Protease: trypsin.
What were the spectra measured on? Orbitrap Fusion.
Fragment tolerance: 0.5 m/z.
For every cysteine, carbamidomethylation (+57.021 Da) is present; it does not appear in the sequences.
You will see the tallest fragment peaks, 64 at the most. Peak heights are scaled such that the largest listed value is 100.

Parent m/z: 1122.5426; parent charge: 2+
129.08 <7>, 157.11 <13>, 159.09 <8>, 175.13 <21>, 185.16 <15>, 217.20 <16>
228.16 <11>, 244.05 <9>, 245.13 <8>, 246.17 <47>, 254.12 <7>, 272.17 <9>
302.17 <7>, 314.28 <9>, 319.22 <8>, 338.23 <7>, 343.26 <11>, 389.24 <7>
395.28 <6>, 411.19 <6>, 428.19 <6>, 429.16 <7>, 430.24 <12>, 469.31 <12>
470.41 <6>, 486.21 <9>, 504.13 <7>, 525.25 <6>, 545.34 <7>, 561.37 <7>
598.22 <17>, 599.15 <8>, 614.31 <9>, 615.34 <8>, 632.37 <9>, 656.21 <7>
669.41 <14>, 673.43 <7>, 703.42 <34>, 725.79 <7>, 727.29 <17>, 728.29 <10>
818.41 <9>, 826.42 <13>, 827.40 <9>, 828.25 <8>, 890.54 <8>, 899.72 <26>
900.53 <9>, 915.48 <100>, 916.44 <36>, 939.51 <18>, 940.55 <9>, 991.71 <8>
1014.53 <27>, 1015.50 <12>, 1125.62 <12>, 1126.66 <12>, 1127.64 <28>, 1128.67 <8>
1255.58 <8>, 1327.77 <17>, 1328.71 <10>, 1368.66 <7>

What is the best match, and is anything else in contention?
VQDSDGEWSLLVPDAATVDAR
Confidence: 0.99

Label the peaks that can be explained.
- y1-H2O, 157.11
- imm(W), 159.09
- y1, 175.13
- b2, 228.16
- y2, 246.17
- b3, 343.26
- b4, 430.24
- b5, 545.34
- y5, 561.37
- y6-H2O, 614.31
- y6, 632.37
- y7, 703.42
- y8, 818.41
- y9, 915.48
- y9 iso1, 916.44
- y10, 1014.53
- y10 iso1, 1015.50
- y11, 1127.64
- y11 iso1, 1128.67
- y13, 1327.77
- y13 iso1, 1328.71

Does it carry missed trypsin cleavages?
None were missed.

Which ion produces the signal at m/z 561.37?
m/z 561.37 is assigned as y5, that is, the last 5 residues (TVDAR), charge 1+.